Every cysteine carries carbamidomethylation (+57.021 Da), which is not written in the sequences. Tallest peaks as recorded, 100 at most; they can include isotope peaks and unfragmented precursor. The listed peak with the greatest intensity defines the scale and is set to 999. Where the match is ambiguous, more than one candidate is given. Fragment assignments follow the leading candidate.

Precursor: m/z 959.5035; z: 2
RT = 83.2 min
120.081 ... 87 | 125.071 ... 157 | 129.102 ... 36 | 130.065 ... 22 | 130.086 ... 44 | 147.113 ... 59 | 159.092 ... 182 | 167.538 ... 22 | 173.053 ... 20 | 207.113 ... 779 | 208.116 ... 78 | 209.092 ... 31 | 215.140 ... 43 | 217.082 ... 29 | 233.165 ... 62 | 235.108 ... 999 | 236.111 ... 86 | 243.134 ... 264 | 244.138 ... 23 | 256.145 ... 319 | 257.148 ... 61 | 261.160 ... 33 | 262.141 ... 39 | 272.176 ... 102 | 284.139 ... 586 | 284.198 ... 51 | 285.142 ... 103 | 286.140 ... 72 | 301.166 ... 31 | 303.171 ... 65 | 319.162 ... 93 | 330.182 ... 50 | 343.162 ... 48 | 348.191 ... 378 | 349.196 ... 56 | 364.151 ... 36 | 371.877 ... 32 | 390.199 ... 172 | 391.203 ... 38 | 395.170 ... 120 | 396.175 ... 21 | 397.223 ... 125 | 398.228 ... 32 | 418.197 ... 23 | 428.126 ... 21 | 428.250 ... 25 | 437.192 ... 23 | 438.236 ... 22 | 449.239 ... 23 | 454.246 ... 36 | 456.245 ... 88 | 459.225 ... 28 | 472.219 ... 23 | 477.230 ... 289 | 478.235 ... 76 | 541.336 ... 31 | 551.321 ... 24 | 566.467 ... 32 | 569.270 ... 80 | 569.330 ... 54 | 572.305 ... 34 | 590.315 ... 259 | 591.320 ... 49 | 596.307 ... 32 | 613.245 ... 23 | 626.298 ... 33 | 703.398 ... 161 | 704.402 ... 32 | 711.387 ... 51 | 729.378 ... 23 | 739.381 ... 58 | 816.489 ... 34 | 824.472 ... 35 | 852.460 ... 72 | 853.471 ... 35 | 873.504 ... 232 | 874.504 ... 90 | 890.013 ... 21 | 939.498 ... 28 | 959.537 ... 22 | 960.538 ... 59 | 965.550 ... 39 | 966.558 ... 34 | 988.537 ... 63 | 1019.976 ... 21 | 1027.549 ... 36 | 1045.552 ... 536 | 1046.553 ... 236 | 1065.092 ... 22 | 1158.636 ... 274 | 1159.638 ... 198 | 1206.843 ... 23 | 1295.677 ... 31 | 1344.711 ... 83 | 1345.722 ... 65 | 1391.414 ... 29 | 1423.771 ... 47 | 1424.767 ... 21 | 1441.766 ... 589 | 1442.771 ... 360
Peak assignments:
y1	147.113
y2	262.141
y3	319.162
y4	390.199
y6	590.315
y7	703.398
y8	816.489
y9	873.504
y10	988.537
y11	1045.552
y12	1158.636
y13	1344.711
b2	235.108
b3	348.191
b4	477.230
b13	1441.766
y1-H2O	129.102
y1-NH3	130.086
y6-H2O	572.305
y9-H2O^2	428.250
y11-H2O	1027.549
b3-H2O	330.182
b4-H2O	459.225
b13-H2O	1423.771
a2	207.113
a4	449.239
int(LE-CO)	215.140
int(FL-CO)	233.165
int(LE)	243.134
int(PW-CO)	256.145
int(FL)	261.160
int(PW)	284.139
int(GLL)	284.198
int(LGD)	286.140
int(LGDG)	343.162
int(PWL)	397.223
int(PWLG)	454.246
int(WLGD)	472.219
int(PWLGD)	569.270
imm F	120.081
imm W	159.092
a2 iso1	208.116
b2 iso1	236.111
int(LE) iso1	244.138
int(PW-CO) iso1	257.148
int(PW) iso1	285.142
b3 iso1	349.196
y4 iso1	391.203
int(PWL) iso1	398.228
b4 iso1	478.235
y6 iso1	591.320
y7 iso1	704.402
y9 iso1	874.504
y11 iso1	1046.553
y12 iso1	1159.638
y13 iso1	1345.722
b13-H2O iso1	1424.767
b13 iso1	1442.771
Matches: {"SFLEPWLGDGLLLSAGDK": "99%"}
Modifications: none
Formula: C89H136N20O27
Precursor mass error: +2.1 ppm
Matched intensity: 84%
Backbone bonds with an ion: 16 of 17
Protein: Cytochrome P450 4F2 (CYP4F2, P78329)
Residues: 126-143
Taxon: Homo sapiens
Precursor neutral mass: 1916.992 Da

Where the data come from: Taxonomy: Homo sapiens. Conditions of this sample: clinical group: histologically normal; time: adult; material: liver; extract: basic reversed-phase peptide fractionation; method: basic reversed-phase fractionation, LTQ Orbitrap Elite; fraction: 06. Fragmented using HCD.